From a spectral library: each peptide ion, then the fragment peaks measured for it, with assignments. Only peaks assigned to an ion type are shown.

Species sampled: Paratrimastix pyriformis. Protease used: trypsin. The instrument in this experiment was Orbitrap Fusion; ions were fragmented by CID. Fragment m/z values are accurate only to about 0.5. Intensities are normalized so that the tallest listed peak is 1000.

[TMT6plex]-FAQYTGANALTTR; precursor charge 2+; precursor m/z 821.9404
349.3 | 111 "a1"
377.3 | 424 "y3 or b1"
420.4 | 68 "a2"
448.3 | 239 "b2"
561.4 | 76 "y5"
576.4 | 480 "b3"
739.4 | 299 "b4"
803.4 | 334 "y8"
804.4 | 101 "y8 isotope"
813.2 | 720 "prec-18^2+"
840.4 | 175 "b5"
897.5 | 130 "b6"
904.5 | 396 "y9"
905.6 | 73 "y9 isotope"
968.5 | 151 "b7"
1067.5 | 527 "y10"
1082.6 | 167 "b8"
1153.8 | 223 "b9"
1178.7 | 84 "y11-17"
1195.7 | 448 "y11"
1266.8 | 1000 "y12 or b10"
1367.8 | 92 "b11"
Match probability: 0.99

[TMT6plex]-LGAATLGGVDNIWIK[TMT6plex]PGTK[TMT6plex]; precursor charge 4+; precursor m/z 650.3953
316.4 | 104 "y4^2+"
407.5 | 67 "b7^2+"
436.0 | 88 "b8^2+"
471.4 | 156 "b3"
485.7 | 186 "b9^2+"
495.1 | 528 "y5^2+"
534.3 | 60 "y3"
542.4 | 86 "b4"
551.6 | 396 "y6^2+"
600.0 | 126 "b11^2+"
613.4 | 61 "y4-18"
631.5 | 1000 "y4"
632.5 | 284 "y4 isotope"
643.4 | 89 "b5"
644.6 | 598 "y7^2+"
749.7 | 284 "b13^2+ or y9-17^2+"
756.4 | 135 "b6"
806.1 | 143 "b14^2+"
813.4 | 70 "b7"
815.6 | 181 "y10^2+"
870.5 | 140 "b8"
871.6 | 59 "b8 isotope"
985.0 | 196 "b15^2+"
Match probability: 0.99

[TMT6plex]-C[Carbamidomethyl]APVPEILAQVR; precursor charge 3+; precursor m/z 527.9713
175.2 | 22 "y1"
274.3 | 42 "y2"
350.3 | 24 "y6^2+"
402.2 | 75 "y3"
442.4 | 46 "b6^2+"
461.3 | 74 "b2"
463.5 | 1000 "y8^2+"
473.3 | 272 "y4"
474.4 | 104 "y4 isotope"
499.0 | 313 "b7^2+"
555.5 | 276 "b8^2+"
586.3 | 108 "y5"
587.4 | 43 "y5 isotope"
591.1 | 150 "b9^2+"
655.1 | 29 "b10^2+"
657.3 | 447 "b4"
658.4 | 133 "b4 isotope"
699.4 | 40 "y6"
704.7 | 96 "b11^2+"
828.5 | 19 "y7"
883.4 | 55 "b6"
884.4 | 17 "b6 isotope"
925.6 | 91 "y8"
926.7 | 34 "y8 isotope"
996.6 | 18 "b7"
Match probability: 0.99

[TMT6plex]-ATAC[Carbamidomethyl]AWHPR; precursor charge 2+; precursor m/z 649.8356
473.1 | 175 "b3"
641.0 | 1000 "prec-18^2+"
704.1 | 175 "b5"
890.4 | 248 "b6"
998.4 | 265 "y8"
1027.5 | 264 "b7"
Match probability: 0.99

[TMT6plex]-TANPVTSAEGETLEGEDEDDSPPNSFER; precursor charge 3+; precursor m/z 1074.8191
516.3 | 97 "b3"
712.4 | 155 "b5"
713.6 | 62 "b5 isotope"
749.3 | 71 "y6"
813.4 | 128 "b6"
846.5 | 1000 "y7"
847.6 | 443 "y7 isotope"
900.5 | 100 "b7"
933.5 | 143 "y8"
934.5 | 85 "y8 isotope"
971.5 | 92 "b8"
1048.3 | 262 "y9"
1053.2 | 81 "y19-18^2+"
1100.6 | 178 "b9"
1101.7 | 108 "b9 isotope"
1163.5 | 100 "y10"
1189.4 | 736 "b21^2+"
1286.8 | 199 "b11"
1287.7 | 86 "b11 isotope"
1387.7 | 170 "b12"
1407.7 | 77 "y12"
1500.9 | 88 "b13"
1501.9 | 77 "b13 isotope"
1593.8 | 119 "y14"
1594.8 | 57 "y14 isotope"
1629.9 | 149 "b14"
1630.9 | 109 "b14 isotope"
Match probability: 0.99

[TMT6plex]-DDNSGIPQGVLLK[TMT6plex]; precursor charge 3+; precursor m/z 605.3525
376.3 | 692 "y1"
377.3 | 52 "y1 isotope"
489.3 | 416 "y2"
490.4 | 53 "y2 isotope"
492.4 | 1000 "y7^2+"
528.7 | 33 "b8^2+"
557.3 | 186 "b9^2+ or b3-17"
574.3 | 135 "b3"
575.3 | 61 "b3 isotope"
584.4 | 84 "y3-18"
663.4 | 820 "b11^2+"
718.4 | 465 "b5"
719.8 | 749 "b12^2+"
758.5 | 40 "y5"
831.5 | 864 "b6"
Match probability: 0.99